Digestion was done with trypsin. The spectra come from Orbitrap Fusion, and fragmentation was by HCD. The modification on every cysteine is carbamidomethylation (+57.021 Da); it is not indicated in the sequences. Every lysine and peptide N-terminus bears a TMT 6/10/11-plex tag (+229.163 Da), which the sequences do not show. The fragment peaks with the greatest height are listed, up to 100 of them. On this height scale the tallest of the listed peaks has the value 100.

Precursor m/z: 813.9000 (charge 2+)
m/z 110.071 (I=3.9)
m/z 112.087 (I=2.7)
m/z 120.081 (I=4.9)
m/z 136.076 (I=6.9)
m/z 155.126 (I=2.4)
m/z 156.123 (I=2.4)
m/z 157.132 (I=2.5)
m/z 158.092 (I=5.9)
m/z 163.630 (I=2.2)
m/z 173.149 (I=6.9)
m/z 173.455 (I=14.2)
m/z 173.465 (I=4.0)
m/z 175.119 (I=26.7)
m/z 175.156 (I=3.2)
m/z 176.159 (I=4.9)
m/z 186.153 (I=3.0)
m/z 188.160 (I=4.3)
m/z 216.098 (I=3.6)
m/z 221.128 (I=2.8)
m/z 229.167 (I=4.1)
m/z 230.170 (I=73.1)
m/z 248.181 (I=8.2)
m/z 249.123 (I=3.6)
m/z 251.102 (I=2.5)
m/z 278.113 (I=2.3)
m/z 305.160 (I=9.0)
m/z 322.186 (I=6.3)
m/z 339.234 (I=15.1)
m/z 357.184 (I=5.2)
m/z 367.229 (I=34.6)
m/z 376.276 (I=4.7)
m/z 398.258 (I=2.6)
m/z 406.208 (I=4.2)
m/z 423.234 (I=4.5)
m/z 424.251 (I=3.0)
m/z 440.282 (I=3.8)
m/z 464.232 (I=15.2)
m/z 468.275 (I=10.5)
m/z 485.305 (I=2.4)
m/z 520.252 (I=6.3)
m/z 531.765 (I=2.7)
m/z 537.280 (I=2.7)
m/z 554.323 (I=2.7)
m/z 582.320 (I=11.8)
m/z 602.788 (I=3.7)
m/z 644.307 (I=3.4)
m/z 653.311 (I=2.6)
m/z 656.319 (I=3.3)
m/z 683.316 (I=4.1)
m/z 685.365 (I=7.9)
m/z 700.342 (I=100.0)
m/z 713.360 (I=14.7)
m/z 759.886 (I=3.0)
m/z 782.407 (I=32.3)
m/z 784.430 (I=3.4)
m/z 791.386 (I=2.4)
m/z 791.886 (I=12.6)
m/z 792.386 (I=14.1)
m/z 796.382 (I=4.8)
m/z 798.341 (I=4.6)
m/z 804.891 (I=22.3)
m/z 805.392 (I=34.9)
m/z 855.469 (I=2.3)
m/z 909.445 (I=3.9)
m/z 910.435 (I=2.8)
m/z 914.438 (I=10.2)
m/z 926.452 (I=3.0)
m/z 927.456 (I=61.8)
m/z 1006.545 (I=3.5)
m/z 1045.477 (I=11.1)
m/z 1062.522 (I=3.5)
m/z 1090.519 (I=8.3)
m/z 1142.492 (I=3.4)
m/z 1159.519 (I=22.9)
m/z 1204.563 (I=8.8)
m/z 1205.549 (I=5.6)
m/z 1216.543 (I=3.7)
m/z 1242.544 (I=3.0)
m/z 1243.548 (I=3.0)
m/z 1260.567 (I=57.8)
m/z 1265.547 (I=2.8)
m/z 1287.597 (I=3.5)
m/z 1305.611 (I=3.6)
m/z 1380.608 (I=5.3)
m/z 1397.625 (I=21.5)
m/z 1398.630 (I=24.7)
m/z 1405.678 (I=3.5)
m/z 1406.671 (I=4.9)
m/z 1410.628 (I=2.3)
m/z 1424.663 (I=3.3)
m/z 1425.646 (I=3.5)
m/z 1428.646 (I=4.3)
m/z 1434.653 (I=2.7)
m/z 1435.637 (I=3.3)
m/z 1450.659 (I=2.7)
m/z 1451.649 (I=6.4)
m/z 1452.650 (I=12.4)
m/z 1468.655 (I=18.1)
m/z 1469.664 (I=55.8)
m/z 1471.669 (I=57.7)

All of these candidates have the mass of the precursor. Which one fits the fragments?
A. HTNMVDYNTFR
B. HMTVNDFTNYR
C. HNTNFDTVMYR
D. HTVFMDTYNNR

Candidate A: HTNMVDYNTFR. Matched fragment ions of the b and y series: 20 for A, 7 for B, 6 for C and 7 for D.

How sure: 99%
Explained peaks: {"y1+": 175.119, "y2+": 322.186, "y3+": 423.234, "y4+": 537.280, "y5+": 700.342, "y7+": 914.438, "y8+": 1045.477, "y9+": 1159.519, "y10+": 1260.567, "b1+": 367.229, "b2+": 468.275, "b3+": 582.320, "b4+": 713.360, "b6+": 927.456, "b6++": 464.232, "b7+": 1090.519, "b8+": 1204.563, "b8++": 602.788, "b9+": 1305.611, "b9++": 653.311, "y1-NH3+": 158.092, "y2-NH3+": 305.160, "y3-NH3+": 406.208, "y4-NH3+": 520.252, "y5-NH3+": 683.316, "y6-NH3+": 798.341, "y9-NH3+": 1142.492, "y10-NH3+": 1243.548, "b6-H2O+": 909.445, "b6-NH3+": 910.435, "b9-H2O+": 1287.597, "b9-H2O++": 644.307, "a1+": 339.234, "a2+": 440.282, "a3+": 554.323, "a4+": 685.365, "a7+": 1062.522, "precursor-H2O++": 804.891, "precursor-NH3++": 805.392, "int. TN": 216.098, "int. TF-CO": 221.128, "int. TF": 249.123, "int. YN": 278.113, "imm. H": 110.071, "imm. R-NH3": 112.087, "imm. F": 120.081, "imm. Y": 136.076, "whole tag": 230.170}